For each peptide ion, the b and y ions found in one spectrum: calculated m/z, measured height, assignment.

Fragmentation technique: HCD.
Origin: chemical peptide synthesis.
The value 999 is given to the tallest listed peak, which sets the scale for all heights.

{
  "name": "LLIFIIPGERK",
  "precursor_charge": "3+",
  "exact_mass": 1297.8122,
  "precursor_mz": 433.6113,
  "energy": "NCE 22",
  "mz_values": [536.829, 586.331, 227.175, 480.287, 593.371, 293.669, 487.328, 600.412, 699.415, 812.499, 406.753, 350.211, 340.259, 489.278, 959.567],
  "intensity_values": [999, 759, 360, 330, 210, 200, 180, 110, 110, 100, 70, 50, 40, 30, 20],
  "assignment": ["y9²⁺", "y5", "b2", "y8²⁺", "y10²⁺", "y5²⁺", "b4", "b5", "y6", "y7", "y7²⁺", "y6²⁺", "b3", "y4", "y8"]
}

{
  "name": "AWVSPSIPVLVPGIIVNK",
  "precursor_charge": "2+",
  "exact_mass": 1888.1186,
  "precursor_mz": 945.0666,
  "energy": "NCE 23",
  "mz_values": [1148.740, 741.393, 740.466, 766.974, 723.458, 444.224, 1445.909, 258.124, 357.192, 839.535, 1532.941, 816.508, 473.308, 952.619, 1050.598, 261.156, 360.224, 628.309, 937.514, 1261.824, 541.277, 574.874, 1348.856, 1416.825, 909.548],
  "intensity_values": [999, 519, 480, 290, 230, 200, 170, 140, 120, 80, 70, 60, 50, 50, 40, 30, 30, 30, 30, 30, 20, 20, 20, 20, 10],
  "assignment": ["y11", "b7", "y7", "y15²⁺", "y14²⁺", "b4", "y14", "b2", "b3", "y8", "y15", "y16²⁺", "y4", "y9", "b10", "y2", "y3", "b6", "b9", "y12", "b5", "y11²⁺", "y13", "b14", "y17²⁺"]
}

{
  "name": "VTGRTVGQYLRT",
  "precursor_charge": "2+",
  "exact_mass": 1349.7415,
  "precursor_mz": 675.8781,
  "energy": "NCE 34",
  "mz_values": [616.349, 737.394, 937.510, 799.442, 836.462, 962.505, 201.123, 414.246, 575.820, 1075.589, 552.314, 276.167, 614.362, 671.383, 389.251, 400.225, 680.373, 515.294, 626.344, 481.756, 120.066, 1093.611, 547.309, 258.145],
  "intensity_values": [999, 619, 569, 500, 450, 390, 350, 300, 200, 200, 170, 160, 140, 110, 100, 100, 100, 90, 90, 80, 70, 60, 20, 10],
  "assignment": ["b11²⁺", "y6", "y8", "b8", "y7", "b9", "b2", "b4", "y10²⁺", "b10", "y4", "y2", "b6", "b7", "y3", "b8²⁺", "y5", "b5", "y11²⁺", "b9²⁺", "y1", "y9", "y9²⁺", "b3"]
}